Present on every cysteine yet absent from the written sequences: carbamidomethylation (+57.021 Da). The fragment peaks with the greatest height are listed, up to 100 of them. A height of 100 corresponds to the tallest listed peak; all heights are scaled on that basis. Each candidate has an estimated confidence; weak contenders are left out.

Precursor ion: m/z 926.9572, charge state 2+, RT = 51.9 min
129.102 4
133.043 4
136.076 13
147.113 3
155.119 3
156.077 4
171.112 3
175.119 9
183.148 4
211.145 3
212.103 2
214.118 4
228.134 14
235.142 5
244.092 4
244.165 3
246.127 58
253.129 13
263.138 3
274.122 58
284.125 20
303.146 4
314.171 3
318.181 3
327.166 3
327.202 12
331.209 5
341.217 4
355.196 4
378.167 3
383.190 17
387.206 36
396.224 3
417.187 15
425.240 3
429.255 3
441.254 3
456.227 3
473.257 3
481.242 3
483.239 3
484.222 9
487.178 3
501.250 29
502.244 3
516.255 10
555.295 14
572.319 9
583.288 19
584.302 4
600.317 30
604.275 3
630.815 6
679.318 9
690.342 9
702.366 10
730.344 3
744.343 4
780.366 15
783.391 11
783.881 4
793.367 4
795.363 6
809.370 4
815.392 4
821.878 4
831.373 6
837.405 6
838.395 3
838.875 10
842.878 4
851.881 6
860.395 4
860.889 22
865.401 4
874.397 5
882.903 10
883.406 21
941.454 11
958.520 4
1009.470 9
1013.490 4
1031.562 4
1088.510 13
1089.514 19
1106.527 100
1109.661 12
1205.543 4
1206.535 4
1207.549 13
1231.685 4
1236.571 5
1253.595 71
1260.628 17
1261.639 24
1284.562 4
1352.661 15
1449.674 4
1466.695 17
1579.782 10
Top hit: CLLNVFPTQTYVNHF
ID confidence: 99%
Modified residues: only the fixed ones
Precursor mass error: +1.1 ppm
Share of listed intensity explained: 59%
Cleavages seen: 11 of 14
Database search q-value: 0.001
From protein: Uncharacterized protein (NEZAVI_LOCUS13872, A0A9P0MW20)
Residues: 59-73
Species: Nezara viridula
Ions assigned: 133.043 a1 | 136.076 imm(Y) | 214.118 internal NV | 228.134 internal LN | 235.142 internal YV-CO | 246.127 a2 | 263.138 internal YV | 274.122 b2 | 303.146 y2 | 327.166 internal PTQ | 327.202 internal LNV | 341.217 internal LLN | 387.206 b3 | 417.187 y3 | 483.239 b4-H2O | 484.222 b4-NH3 | 501.250 b4 | 516.255 y4 | 572.319 a5 | 583.288 b5-NH3 | 600.317 b5 | 679.318 y5 | 690.342 internal PTQTYV | 780.366 y6 | 1009.470 y8 | 1088.510 y9-H2O | 1106.527 y9 | 1236.571 y10-NH3 | 1253.595 y10 | 1352.661 y11 | 1449.674 y12-NH3 | 1466.695 y12 | 1579.782 y13

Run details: Sample species: Nezara viridula. Recorded for this sample: material: salivary glands; sex and stage: mature female; extract: soluble protein extract, trypsin digest. The protein sample was treated with trypsin for digestion. Source instrument: Q Exactive Plus.